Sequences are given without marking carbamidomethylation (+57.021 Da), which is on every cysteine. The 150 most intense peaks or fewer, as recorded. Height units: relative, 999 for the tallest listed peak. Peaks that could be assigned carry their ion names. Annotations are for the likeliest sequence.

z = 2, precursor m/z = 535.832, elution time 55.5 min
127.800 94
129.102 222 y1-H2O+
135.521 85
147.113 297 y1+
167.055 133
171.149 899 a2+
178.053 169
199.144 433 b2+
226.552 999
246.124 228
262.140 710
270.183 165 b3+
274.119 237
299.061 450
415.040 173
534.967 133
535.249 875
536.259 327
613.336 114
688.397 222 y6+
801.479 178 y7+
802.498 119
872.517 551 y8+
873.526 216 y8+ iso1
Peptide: VVALNSNLLK, 90%
PTMs: none
Chemical formula: C48H87N13O14
Cleavages seen: 4 of 9
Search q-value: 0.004
Source protein: Pyrrolo-quinoline quinone repeat domain-containing protein (ENT78_07290, A0A7V4KDR8)
Position in protein: 290-299
Order taken from the database: N5-L9

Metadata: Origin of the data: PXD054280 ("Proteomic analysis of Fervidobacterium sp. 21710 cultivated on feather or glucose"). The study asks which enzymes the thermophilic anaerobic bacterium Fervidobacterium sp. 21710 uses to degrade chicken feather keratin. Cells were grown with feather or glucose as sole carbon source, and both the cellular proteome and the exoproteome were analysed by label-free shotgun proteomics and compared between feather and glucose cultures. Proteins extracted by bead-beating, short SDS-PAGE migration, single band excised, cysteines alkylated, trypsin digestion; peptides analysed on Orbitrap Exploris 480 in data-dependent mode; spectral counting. Sample details: organism: Fervidobacterium sp; strain: DSM 21710; genome: CP126500. Digestion protease: trypsin. The spectra were recorded on Orbitrap Exploris 480.